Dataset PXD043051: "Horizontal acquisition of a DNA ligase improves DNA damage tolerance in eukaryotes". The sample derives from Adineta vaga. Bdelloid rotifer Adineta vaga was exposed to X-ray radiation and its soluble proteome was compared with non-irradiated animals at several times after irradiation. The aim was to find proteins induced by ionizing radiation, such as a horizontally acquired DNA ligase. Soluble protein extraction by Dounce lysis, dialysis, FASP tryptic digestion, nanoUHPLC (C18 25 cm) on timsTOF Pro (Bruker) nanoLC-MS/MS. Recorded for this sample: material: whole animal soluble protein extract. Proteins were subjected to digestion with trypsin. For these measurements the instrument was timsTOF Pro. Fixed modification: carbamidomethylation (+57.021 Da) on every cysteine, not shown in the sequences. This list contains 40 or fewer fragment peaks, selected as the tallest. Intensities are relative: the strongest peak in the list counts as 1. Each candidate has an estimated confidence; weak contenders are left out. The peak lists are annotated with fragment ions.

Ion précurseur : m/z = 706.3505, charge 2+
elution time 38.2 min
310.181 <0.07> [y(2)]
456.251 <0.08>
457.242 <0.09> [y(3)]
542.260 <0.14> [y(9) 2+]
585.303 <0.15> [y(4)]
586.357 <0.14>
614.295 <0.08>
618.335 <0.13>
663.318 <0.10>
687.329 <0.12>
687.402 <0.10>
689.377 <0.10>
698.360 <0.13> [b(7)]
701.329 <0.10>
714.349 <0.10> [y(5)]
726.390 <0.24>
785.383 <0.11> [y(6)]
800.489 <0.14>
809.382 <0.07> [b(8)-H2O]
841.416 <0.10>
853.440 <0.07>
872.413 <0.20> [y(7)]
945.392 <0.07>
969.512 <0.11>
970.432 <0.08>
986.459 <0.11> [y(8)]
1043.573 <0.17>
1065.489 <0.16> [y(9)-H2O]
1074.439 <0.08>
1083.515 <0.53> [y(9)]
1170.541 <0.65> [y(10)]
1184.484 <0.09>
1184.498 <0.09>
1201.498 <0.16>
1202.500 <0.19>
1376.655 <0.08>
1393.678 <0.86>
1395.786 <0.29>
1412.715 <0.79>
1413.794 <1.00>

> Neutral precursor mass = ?
1410.686 Da, found by subtracting 1.00728 from the m/z and multiplying the difference by 2.

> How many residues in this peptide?
Peptide length = 12 residues.

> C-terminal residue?
K = lysine.

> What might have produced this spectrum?
QISPNSAEQFYK
Reliability: almost certain
Runners-up: none found

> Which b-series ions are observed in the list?
b7.

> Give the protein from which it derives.
Nephrocystin-3 (XAT740_LOCUS50851, A0A816CRZ2, Adineta ricciae), residues 465 to 476 (other genes whose proteins hold it: 8).

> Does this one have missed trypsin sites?
No missed sites.

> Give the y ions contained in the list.
y2, y3, y4, y5, y6, y7, y8, y9 and y10.